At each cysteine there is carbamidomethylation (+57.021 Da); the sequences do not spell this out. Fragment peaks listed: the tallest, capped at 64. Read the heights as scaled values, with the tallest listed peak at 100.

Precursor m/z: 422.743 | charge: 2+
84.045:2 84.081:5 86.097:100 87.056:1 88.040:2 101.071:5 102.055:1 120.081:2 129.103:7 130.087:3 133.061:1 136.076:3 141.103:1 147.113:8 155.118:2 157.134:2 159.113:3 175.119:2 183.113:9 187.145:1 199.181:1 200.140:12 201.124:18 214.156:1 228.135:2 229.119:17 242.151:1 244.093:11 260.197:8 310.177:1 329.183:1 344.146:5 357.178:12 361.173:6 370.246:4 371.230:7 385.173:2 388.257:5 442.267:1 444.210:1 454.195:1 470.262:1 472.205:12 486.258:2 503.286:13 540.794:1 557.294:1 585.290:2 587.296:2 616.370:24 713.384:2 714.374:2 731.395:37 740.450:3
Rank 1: LN(deam)IN(deam)QIK
Certainty: 0.99
Stretches of unproven order: none
Peak annotations:
84.045 2 immonium Q-NH3
84.081 5 immonium K-NH3
86.097 100 immonium L/I
87.056 1 ?
88.040 2 ?
101.071 5 immonium Q
102.055 1 ?
120.081 2 ?
129.103 7 y1-H2O
130.087 3 y1-NH3
133.061 1 ?
136.076 3 ?
141.103 1 ?
147.113 8 y1
155.118 2 ?
157.134 2 ?
159.113 3 ?
175.119 2 ?
183.113 9 ?
187.145 1 ?
199.181 1 ?
200.140 12 ?
201.124 18 a2
214.156 1 int(QI-CO)
228.135 2 ?
229.119 17 b2
242.151 1 int(QI)
244.093 11 int(N(deam)Q)
260.197 8 y2
310.177 1 ?
329.183 1 ?
344.146 5 int(N(deam)IN(deam))
357.178 12 int(IN(deam)Q)
361.173 6 ?
370.246 4 y3-H2O
371.230 7 y3-NH3
385.173 2 ?
388.257 5 y3
442.267 1 ?
444.210 1 ?
454.195 1 ?
470.262 1 int(IN(deam)QI)
472.205 12 int(N(deam)IN(deam)Q)
486.258 2 y4-NH3
503.286 13 y4
540.794 1 ?
557.294 1 a5
585.290 2 b5
587.296 2 ?
616.370 24 y5
713.384 2 ?
714.374 2 y6-NH3
731.395 37 y6
740.450 3 ?

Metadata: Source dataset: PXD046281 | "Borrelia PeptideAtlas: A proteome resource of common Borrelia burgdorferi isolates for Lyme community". The sample under study is from Borreliella burgdorferi. Recorded for this sample: run type: fraction series; strain: B31-5A4; extract: total proteome, high pH reversed-phase fractionation; fraction: fraction 9.